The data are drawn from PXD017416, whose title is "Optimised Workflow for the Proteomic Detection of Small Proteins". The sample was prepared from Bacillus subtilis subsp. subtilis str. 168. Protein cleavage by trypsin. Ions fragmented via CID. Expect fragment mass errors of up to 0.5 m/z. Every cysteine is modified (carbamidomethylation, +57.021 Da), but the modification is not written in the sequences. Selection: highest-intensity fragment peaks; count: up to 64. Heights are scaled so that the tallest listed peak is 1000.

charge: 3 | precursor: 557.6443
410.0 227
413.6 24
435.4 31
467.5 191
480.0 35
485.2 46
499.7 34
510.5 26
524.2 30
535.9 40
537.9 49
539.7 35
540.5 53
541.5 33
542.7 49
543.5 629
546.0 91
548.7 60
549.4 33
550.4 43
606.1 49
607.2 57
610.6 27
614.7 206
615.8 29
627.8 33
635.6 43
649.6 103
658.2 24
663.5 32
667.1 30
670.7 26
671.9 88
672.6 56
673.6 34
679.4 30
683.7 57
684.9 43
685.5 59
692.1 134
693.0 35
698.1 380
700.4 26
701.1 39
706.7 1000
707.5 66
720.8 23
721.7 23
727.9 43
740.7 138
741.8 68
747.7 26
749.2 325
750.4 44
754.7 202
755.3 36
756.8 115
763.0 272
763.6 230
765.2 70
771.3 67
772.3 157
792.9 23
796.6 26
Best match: [+43.0058]-VEGDLRREVSLNIK
Chance of being right: 90%
Not ruled out: none in contention
Chemical formula: C70H123N23O24 | Monoisotopic mass: 1669.9111 Da | Precursor mass error: -0.0 ppm | Explained intensity: 33% | Cleavages seen: 6 of 13 | Protein: Small ribosomal subunit protein uS13 (rpsM, P20282) | Residues: 65-78 | Protein's organism: Bacillus subtilis | Residues whose order the peaks leave open: V1-E2, L5-L11
Peaks accounted for: y10^2 at 614.7 | y10^3 at 410.0 | y11^2 at 671.9 | y12^3 at 467.5 | b11^2 at 649.6 | b12^2 at 706.7 | b13^2 at 763.0